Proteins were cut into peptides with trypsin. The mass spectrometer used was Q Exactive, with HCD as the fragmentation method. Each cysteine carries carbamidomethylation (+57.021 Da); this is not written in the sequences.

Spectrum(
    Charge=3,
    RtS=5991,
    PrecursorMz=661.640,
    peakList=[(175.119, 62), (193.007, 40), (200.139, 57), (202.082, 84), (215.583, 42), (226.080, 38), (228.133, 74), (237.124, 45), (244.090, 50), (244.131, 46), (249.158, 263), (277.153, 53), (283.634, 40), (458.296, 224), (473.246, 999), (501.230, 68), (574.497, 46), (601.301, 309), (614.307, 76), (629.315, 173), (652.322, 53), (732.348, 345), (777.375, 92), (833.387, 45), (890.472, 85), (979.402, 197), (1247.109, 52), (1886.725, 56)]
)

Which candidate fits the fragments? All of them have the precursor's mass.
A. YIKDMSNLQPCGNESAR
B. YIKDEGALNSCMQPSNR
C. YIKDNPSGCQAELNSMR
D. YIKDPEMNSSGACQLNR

Chosen: B (YIKDEGALNSCMQPSNR).

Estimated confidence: 99%
Peak labels:
m/z 175.119: y(1)
m/z 473.246: y(4)
m/z 237.124: y(4)++
m/z 601.301: y(5)
m/z 732.348: y(6)
m/z 979.402: y(8)
m/z 277.153: b(2)
m/z 777.375: b(7)
m/z 890.472: b(8)
m/z 249.158: a(2)
m/z 200.139: int(LN-CO)
m/z 202.082: int(NS)
m/z 228.133: int(LN)